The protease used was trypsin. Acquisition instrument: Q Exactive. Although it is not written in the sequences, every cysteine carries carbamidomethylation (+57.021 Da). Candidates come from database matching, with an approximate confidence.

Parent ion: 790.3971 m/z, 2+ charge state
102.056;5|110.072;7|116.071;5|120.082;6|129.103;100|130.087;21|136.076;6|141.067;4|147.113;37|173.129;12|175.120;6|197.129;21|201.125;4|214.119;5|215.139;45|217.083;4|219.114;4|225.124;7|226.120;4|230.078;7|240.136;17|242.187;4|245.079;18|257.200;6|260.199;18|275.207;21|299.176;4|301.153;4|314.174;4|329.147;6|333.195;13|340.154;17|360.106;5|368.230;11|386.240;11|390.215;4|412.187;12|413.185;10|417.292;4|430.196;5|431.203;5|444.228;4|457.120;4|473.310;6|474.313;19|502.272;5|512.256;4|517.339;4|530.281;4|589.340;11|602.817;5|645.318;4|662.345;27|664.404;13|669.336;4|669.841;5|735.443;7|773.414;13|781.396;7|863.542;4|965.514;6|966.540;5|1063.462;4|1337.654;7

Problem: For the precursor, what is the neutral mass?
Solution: Take the m/z, subtract 1.00728, multiply what remains by 2, and you get 1578.780 Da.

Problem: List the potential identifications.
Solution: ELDEDDKAFLEKK
Certainty: 0.99
Competing matches: n/a

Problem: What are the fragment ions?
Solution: [(102.056, "a1"), (120.082, "immonium F"), (129.103, "y1-H2O"), (130.087, "y1-NH3"), (147.113, "y1"), (215.139, "a2"), (225.124, "b2-H2O"), (257.200, "y2-H2O"), (275.207, "y2"), (340.154, "b3-H2O"), (360.106, "internal-DED"), (368.230, "y6++"), (386.240, "y3-H2O"), (430.196, "internal-DDKA"), (517.339, "y4"), (602.817, "y10-H2O++"), (664.404, "y5"), (669.336, "y11++"), (669.841, "y11++ isotope"), (735.443, "y6"), (781.396, "prec-H2O++"), (863.542, "y7"), (1063.462, "b9"), (1337.654, "y11")]

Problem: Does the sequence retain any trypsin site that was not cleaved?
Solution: Yes: after K7 and K12 (2 in all).